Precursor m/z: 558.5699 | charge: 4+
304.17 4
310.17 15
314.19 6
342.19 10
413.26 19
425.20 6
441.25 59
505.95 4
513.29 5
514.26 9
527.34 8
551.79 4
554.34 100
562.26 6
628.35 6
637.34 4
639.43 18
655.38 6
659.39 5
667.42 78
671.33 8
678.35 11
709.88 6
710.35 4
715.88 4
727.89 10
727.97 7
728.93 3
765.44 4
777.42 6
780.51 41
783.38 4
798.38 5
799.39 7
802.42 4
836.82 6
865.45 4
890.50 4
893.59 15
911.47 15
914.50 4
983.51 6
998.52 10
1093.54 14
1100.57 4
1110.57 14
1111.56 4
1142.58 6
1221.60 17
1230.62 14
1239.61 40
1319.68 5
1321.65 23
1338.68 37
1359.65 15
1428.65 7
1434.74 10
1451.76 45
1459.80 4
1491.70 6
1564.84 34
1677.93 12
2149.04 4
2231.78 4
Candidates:
1) RGQVLILLVEQALHVHDYK - high, 99%
Modifications: none | Theoretical neutral mass: 2230.2586 Da | Mass error: -3.6 ppm | Intensity explained: 73% | Bonds covered: 13 of 18 | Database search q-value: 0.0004 | Neutral mass: 2230.250 Da | Stretches of unproven order: R1-Q3, Q11-A12, H14-V15, Y18-K19
Matched peaks: 310.17 (y2), 425.20 (y3), 562.26 (y4), 798.38 (y6), 911.47 (y7), 1110.57 (y9), 1239.61 (y10), 1338.68 (y11), 1451.76 (y12), 1564.84 (y13), 1677.93 (y14), 342.19 (b3), 441.25 (b4), 554.34 (b5), 667.42 (b6), 780.51 (b7), 893.59 (b8), 1093.54 (y9-NH3), 1221.60 (y10-H2O), 1321.65 (y11-NH3), 1434.74 (y12-NH3), 314.19 (a3), 413.26 (a4), 639.43 (a6)

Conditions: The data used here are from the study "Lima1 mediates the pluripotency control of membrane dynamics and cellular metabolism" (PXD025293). Species sampled: Mus musculus. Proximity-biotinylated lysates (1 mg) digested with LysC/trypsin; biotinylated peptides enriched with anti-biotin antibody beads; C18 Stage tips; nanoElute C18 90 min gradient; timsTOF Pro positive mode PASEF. Recorded for this sample: treatment: proximity-dependent biotinylation of Lima1 interactors; extract: anti-biotin antibody enrichment of biotinylated peptides. Peptides were produced with trypsin as the protease. The instrument in this experiment was timsTOF Pro. Charge deconvolution was applied to those fragments whose charge was readable.